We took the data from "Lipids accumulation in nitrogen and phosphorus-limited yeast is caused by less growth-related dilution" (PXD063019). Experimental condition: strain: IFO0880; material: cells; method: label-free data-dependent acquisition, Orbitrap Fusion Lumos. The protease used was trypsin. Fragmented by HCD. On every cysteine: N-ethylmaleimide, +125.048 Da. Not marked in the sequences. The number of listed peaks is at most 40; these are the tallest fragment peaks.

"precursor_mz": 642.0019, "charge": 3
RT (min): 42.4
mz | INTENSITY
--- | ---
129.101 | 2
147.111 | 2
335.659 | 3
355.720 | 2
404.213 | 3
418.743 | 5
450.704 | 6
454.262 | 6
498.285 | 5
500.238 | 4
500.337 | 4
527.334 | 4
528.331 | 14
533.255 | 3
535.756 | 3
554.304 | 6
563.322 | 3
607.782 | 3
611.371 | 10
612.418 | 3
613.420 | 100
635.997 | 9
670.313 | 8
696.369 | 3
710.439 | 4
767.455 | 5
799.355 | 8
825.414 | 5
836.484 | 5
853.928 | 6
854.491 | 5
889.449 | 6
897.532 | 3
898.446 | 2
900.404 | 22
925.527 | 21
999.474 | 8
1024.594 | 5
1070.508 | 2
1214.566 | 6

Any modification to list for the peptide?
No, there is none to report.

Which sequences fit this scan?
* RPMIIVGSAVTEHEEGAK (firm)

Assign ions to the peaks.
ion	m/z
y(1)-18	129.101
y(1)	147.111
y(6)^2	335.659
b(6)^2	355.720
y(4)	404.213
b(8)-18^2	418.743
y(8)^2	450.704
b(9)-18^2	454.262
b(4)	498.285
y(9)^2	500.238
y(5)	533.255
y(10)^2	535.756
b(11)^2	563.322
y(12)^2	607.782
b(5)	611.371
precursor-18^3	635.997
y(6)	670.313
b(13)^2	696.369
b(6)	710.439
b(7)	767.455
y(7)	799.355
b(15)^2	825.414
b(8)-18	836.484
b(16)^2	853.928
b(8)	854.491
b(17)^2	889.449
a(9)	897.532
y(8)	900.404
b(9)	925.527
y(9)	999.474
b(10)	1024.594
y(10)	1070.508
y(12)	1214.566

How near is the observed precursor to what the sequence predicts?
The error is -2.3 ppm, given a calculated m/z of 642.0034.